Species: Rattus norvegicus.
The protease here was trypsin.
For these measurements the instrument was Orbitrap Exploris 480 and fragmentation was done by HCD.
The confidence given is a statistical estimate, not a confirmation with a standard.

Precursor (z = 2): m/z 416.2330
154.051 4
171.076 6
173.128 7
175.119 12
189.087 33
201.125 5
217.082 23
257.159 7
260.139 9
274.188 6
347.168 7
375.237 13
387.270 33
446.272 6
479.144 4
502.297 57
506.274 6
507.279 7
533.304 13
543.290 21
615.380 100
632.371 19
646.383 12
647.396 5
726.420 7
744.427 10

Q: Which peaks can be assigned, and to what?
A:
175.12,y1
274.19,y2
387.27,y3
502.30,y4
615.38,y5
744.43,y6
217.08,b2
257.16,y2-NH3
726.42,y6-H2O
189.09,a2

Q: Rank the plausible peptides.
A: SELDIVR, 99%

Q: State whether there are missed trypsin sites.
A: It has none.

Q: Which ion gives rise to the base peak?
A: Ion y5 is the peak at m/z 615.380: the last 5 residues (LDIVR), charge 1+.

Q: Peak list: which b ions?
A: b2.